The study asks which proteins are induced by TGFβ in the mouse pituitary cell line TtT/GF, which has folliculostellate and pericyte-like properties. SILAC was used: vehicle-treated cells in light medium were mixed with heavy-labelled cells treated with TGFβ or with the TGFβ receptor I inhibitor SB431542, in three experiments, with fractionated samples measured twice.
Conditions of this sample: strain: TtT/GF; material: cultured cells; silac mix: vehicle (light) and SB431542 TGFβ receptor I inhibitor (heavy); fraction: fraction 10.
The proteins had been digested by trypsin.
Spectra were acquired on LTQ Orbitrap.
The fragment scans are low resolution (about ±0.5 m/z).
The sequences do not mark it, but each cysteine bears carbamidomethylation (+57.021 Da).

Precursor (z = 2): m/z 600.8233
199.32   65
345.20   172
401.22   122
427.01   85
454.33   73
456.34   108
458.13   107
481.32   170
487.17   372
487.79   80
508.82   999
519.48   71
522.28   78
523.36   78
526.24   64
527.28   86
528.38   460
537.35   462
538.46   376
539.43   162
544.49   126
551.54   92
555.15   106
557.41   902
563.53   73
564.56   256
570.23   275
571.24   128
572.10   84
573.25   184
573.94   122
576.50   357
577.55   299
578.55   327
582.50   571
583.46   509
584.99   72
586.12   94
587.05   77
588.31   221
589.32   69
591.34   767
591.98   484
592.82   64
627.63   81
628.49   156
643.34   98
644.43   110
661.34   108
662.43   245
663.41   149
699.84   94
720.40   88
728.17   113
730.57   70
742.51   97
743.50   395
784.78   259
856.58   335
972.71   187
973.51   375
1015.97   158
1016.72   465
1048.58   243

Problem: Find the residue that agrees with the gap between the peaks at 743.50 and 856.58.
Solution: Gap of 113.08 observed, consistent with residue mass 113.08 for leucine or isoleucine (L/I).

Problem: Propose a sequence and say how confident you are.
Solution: IACLDFSLQK[Label:13C(6)] (0.99)

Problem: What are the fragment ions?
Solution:
508.82	y(8)^2
591.98	precursor-H2O^2
1016.72	y(8)
743.50	y(6)
856.58	y(7)
1048.58	b(9)
573.25	b(5)
345.20	b(3)
481.32	y(4)
628.49	y(5)
544.49	y(9)^2
720.40	b(6)

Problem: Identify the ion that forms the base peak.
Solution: m/z 508.82 is assigned as y(8)^2, that is, the last 8 residues (CLDFSLQK), charge 2+.